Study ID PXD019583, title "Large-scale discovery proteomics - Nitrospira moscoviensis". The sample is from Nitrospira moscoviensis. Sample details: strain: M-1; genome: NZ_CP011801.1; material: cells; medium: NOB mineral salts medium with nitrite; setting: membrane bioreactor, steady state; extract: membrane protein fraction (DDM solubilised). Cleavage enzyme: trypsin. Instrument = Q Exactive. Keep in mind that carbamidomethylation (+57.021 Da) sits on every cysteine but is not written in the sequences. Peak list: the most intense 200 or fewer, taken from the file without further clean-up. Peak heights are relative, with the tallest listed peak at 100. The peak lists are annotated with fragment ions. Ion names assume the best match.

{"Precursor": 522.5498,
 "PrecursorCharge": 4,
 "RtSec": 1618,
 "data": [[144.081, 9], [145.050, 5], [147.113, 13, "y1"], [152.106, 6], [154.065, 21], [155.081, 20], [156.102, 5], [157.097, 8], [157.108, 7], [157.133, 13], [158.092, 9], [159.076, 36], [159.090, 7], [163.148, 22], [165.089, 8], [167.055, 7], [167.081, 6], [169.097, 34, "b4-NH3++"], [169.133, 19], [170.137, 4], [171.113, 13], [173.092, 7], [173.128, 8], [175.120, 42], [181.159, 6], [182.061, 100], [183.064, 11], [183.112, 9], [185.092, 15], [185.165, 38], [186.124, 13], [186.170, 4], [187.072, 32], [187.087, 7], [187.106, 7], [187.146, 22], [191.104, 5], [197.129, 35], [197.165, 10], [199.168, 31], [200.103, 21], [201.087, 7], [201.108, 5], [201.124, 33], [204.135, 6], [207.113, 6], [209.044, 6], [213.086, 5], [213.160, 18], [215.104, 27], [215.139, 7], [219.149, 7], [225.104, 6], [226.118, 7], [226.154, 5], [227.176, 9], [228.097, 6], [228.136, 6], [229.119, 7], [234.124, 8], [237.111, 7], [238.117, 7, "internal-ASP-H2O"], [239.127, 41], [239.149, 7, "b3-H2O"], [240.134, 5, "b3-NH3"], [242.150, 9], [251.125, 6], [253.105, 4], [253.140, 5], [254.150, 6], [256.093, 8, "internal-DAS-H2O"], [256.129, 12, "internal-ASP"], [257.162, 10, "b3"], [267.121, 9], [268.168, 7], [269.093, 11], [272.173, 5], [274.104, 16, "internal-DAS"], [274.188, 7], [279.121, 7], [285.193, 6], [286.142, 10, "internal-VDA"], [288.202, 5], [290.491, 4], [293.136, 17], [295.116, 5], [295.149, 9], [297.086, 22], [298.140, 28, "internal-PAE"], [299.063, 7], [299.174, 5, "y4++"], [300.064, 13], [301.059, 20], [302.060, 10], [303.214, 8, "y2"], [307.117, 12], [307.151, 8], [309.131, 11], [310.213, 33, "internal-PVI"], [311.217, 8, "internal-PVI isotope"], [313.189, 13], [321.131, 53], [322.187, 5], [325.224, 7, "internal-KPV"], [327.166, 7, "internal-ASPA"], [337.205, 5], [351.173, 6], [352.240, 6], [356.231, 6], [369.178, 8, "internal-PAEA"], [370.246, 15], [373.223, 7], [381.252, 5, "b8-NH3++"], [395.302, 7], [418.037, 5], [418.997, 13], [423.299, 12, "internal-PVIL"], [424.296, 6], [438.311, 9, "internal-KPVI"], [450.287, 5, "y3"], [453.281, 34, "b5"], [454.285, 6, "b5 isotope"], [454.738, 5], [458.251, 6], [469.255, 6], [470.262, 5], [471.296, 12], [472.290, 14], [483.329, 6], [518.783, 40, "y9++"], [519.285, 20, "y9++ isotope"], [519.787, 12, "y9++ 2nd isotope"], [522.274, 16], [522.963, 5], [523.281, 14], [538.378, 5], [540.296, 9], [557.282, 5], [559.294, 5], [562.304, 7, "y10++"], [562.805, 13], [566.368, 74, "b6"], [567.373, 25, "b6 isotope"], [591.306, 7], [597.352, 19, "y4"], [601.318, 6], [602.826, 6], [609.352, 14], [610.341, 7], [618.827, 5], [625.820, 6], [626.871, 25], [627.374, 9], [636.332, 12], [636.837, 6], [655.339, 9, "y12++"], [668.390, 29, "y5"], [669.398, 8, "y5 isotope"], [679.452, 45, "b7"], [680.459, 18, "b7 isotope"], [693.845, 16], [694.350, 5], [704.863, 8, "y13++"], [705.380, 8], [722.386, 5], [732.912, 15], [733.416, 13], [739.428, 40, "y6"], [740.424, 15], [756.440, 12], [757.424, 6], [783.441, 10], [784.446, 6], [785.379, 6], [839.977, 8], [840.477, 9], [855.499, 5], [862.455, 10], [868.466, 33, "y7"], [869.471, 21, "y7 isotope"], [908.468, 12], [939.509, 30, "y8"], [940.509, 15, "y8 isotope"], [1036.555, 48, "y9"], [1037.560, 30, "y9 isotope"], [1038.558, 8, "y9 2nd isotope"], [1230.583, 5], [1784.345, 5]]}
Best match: AGKPVILVDASPAEAAFFRK
Estimated probability: 99%
Modifications: none
Monoisotopic mass: 2086.1575 Da
Mass error: +6.0 ppm
Explained intensity: 34%
Protein's organism: Nitrospira moscoviensis
Precursor neutral mass: 2086.170 Da
Stretches of unproven order: A1-K3, P4-V5, D9-A10